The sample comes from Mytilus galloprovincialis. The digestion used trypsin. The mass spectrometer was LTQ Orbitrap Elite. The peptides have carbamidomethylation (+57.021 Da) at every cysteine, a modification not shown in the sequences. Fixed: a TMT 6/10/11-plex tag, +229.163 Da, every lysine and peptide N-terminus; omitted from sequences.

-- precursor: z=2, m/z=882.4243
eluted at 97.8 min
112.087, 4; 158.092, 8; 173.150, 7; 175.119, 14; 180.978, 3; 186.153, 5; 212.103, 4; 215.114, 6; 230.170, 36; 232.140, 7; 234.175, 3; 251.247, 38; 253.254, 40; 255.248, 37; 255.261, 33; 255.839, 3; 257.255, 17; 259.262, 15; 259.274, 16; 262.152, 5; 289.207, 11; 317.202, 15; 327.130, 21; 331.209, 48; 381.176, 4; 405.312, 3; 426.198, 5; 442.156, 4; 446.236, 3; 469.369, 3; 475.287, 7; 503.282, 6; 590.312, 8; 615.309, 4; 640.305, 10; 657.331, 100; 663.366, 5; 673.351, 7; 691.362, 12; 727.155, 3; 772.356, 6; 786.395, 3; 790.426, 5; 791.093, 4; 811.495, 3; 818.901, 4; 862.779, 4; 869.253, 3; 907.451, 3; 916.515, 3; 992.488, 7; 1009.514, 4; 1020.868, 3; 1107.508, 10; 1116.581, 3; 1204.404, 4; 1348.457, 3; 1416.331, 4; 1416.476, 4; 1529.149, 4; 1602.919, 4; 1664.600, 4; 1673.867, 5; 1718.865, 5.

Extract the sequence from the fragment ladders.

The precursor at m/z 882.4243 with charge 2+ has a neutral mass of 1762.834 Da.

For the y series, read from the C-terminus and start from water plus a proton (19.018):
y1 175.119: +156.101 = R
y2 232.140: +57.021 = G
y3 331.209: +99.069 = V
y4 446.236: +115.027 = D
y6 657.331: +211.095 = a mass that would fit N + P
y7 772.356: +115.025 = D
Beyond the last y ion, up to the whole peptide (MH+): 991.49 = residues left unassigned

b series (read from the N-terminus; start 1.007, a proton):
b1 317.202: +316.195 = S with the terminal +229.16
b2 503.282: +186.080 = W
b3 590.312: +87.030 = S
b4 691.362: +101.050 = T
b5 790.426: +99.064 = V
b7 992.488: +202.062 = a mass that would fit A + M, or D + S
b8 1107.508: +115.020 = D

The steps fix SWSTV[202.062]D[211.095]DVGR, where a mass stands for residues that they leave open.

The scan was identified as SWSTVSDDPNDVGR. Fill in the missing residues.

The gap of 202.062 is SD, calculated 202.059.
The gap of 211.095 is PN, calculated 211.096.
The peptide's calculated mass is 1762.832 Da.

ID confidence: 0.99
Identified fragments: {"657.331": "y6", "331.209": "y3", "230.170": "intact tag", "327.130": "int DPN", "317.202": "b1", "175.119": "y1", "691.362": "b4", "289.207": "a1", "1107.508": "b8", "640.305": "y6-NH3", "590.312": "b3", "158.092": "y1-NH3", "992.488": "b7", "232.140": "y2", "673.351": "b4-H2O", "475.287": "a2", "772.356": "y7", "215.114": "y2-NH3", "503.282": "b2", "790.426": "b5", "426.198": "int PNDV", "663.366": "a4", "442.156": "int DDPN", "212.103": "int PN", "112.087": "imm. R-NH3", "446.236": "y4"}